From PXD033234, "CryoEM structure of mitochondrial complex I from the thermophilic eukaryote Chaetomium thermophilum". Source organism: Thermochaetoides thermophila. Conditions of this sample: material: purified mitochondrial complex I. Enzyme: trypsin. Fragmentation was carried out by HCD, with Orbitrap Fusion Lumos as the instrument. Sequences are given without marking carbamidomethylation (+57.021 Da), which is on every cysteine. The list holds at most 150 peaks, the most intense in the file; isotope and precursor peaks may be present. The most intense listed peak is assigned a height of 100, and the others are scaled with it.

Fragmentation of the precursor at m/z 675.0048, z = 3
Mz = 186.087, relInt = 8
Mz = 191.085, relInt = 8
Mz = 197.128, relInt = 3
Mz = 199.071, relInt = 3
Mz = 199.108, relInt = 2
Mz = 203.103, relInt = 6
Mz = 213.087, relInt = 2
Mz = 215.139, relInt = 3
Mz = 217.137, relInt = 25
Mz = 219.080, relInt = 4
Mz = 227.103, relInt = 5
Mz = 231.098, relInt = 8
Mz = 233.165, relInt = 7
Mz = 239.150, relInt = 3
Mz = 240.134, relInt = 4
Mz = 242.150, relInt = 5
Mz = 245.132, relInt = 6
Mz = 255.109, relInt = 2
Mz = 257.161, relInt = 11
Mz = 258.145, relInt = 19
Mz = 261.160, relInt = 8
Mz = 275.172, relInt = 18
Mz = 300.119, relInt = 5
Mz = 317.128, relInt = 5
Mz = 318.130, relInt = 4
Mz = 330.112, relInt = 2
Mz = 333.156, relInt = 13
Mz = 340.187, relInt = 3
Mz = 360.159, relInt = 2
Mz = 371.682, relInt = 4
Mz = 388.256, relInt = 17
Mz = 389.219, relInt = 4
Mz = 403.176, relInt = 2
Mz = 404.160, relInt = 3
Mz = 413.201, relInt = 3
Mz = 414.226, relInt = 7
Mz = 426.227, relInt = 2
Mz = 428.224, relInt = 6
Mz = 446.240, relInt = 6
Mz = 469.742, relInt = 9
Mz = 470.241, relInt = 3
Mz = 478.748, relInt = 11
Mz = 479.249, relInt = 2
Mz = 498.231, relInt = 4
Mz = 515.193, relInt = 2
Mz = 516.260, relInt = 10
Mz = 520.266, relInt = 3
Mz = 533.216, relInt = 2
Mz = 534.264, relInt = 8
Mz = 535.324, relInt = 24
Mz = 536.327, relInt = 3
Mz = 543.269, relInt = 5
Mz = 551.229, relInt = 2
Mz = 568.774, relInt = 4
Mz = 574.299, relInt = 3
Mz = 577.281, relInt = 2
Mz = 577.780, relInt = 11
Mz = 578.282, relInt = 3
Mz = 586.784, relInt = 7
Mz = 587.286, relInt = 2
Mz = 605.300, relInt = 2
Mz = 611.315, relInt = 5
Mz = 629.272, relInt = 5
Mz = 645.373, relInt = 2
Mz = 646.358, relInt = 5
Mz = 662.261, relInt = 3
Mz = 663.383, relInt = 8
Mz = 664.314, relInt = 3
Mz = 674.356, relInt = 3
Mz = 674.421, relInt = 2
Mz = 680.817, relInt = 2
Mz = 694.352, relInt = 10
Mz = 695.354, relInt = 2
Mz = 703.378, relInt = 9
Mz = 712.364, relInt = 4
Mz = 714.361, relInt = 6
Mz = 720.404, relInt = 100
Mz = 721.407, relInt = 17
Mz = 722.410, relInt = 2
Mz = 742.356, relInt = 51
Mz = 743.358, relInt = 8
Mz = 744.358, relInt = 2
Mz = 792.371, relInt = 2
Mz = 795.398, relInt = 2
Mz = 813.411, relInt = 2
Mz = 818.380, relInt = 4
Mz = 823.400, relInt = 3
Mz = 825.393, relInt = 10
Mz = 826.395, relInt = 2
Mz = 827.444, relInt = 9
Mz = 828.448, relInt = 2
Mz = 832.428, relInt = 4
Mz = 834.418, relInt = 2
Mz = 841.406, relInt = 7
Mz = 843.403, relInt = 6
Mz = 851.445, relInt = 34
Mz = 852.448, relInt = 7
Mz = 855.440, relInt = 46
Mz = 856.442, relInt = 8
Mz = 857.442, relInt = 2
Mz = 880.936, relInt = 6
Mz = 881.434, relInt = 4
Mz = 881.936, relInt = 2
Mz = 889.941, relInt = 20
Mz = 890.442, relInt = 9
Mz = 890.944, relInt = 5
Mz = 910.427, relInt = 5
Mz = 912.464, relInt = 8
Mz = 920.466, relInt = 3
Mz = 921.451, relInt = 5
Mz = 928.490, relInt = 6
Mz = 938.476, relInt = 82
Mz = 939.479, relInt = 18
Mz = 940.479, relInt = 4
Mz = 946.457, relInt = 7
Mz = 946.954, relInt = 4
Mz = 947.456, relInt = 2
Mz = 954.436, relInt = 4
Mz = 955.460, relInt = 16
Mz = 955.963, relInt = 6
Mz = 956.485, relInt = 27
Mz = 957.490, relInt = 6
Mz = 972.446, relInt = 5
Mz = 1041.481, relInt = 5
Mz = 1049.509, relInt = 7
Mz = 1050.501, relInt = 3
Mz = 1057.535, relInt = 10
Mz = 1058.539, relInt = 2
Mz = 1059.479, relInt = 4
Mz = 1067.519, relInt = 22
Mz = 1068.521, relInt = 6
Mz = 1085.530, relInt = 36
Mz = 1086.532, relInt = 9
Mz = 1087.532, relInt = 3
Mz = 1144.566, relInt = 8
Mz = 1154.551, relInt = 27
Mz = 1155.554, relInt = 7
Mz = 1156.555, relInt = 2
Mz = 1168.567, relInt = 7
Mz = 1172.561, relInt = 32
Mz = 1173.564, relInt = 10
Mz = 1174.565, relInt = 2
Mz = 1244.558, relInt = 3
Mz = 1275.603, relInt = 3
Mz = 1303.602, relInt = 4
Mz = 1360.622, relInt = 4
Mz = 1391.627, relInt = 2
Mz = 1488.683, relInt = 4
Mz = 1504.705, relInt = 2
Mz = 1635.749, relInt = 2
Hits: {"LMDRPELTESMGQFLQK": 0.99}
PTMs: none | Molecular formula: C87H143N23O28S2 | Protein's organism: Chaetomium thermophilum | Residues the ladder does not order: P5-E6, Q16-K17
Interpreted peaks:
275.172	y2
388.256	y3
535.324	y4
663.383	y5
720.404	y6
851.445	y7
426.227	y7^2+
938.476	y8
469.742	y8^2+
1067.519	y9
534.264	y9^2+
1168.567	y10
832.428	y14^2+
889.941	y15^2+
955.460	y16^2+
245.132	b2
360.159	b3
516.260	b4
742.356	b6
371.682	b6^2+
855.440	b7
428.224	b7^2+
956.485	b8
478.748	b8^2+
1085.530	b9
543.269	b9^2+
1172.561	b10
586.784	b10^2+
1303.602	b11
1360.622	b12
680.817	b12^2+
1488.683	b13
1635.749	b14
818.380	b14^2+
257.161	y2-H2O
258.145	y2-NH3
646.358	y5-NH3
703.378	y6-NH3
834.418	y7-NH3
920.466	y8-H2O
921.451	y8-NH3
1049.509	y9-H2O
880.936	y15-H2O^2+
946.457	y16-H2O^2+
1154.551	b10-H2O
577.780	b10-H2O^2+
217.137	a2
714.361	a6
827.444	a7
928.490	a8
1057.535	a9
1144.566	a10
1275.603	a11
186.087	internal-GQ
191.085	internal-SM-CO
197.128	internal-LT-H2O
199.108	internal-PE-CO
203.103	internal-TE-CO
213.087	internal-TE-H2O
215.139	internal-LT
219.080	internal-SM
227.103	internal-PE
231.098	internal-TE
233.165	internal-FL-CO
242.150	internal-LQ
261.160	internal-FL
300.119	internal-TES-H2O
317.128	internal-MGQ
318.130	internal-TES
333.156	internal-GQF
340.187	internal-PEL
389.219	internal-QFL
403.176	internal-MDR
404.160	internal-SMGQ
446.240	internal-GQFL
498.231	internal-DRPE
470.241	y8^2+ iso1
479.249	b8^2+ iso1
536.327	y4 iso1
578.282	b10-H2O^2+ iso1
587.286	b10^2+ iso1
721.407	y6 iso1
722.410	y6 iso2
743.358	b6 iso1
744.358	b6 iso2
828.448	a7 iso1
852.448	y7 iso1
856.442	b7 iso1
857.442	b7 iso2
881.434	y15-H2O^2+ iso1
881.936	y15-H2O^2+ iso2
890.442	y15^2+ iso1
890.944	y15^2+ iso2
939.479	y8 iso1
940.479	y8 iso2
946.954	y16-H2O^2+ iso1
947.456	y16-H2O^2+ iso2
955.963	y16^2+ iso1
957.490	b8 iso1
1058.539	a9 iso1
1068.521	y9 iso1
1086.532	b9 iso1
1087.532	b9 iso2
1155.554	b10-H2O iso1
1156.555	b10-H2O iso2
1173.564	b10 iso1
1174.565	b10 iso2